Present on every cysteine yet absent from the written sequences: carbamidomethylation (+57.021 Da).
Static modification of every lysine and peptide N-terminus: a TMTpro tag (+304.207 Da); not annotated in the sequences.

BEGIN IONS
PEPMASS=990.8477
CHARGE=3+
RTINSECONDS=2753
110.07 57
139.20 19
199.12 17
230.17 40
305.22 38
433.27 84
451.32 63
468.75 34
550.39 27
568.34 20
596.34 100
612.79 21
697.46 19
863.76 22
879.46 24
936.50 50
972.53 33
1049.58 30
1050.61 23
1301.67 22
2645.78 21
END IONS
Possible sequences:
- QYPWGIVQVENENHCDFVK | 99%
Modifications: only the fixed ones | Calculated mass: 2969.4991 Da | Precursor error: +7.5 ppm | Matched intensity: 71% | Backbone bonds with an ion: 9 of 18 | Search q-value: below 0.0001 | Source protein: Septin-10 (Septin10, Q8C650) | Protein's organism: Mus musculus | Measured neutral mass: 2969.521 Da
Labelled peaks: 110.07 Imm-H, 305.22 whole tag, 433.27 b1, 451.32 y1, 550.39 y2, 568.34 a2, 596.34 b2, 697.46 y3, 879.46 b4, 936.50 b5, 972.53 y5, 1049.58 b6

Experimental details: The sample was sourced from Mus musculus. Experimental condition: material: medial prefrontal cortex. Protease for the digest: trypsin. The measurements were made on Orbitrap Fusion Lumos.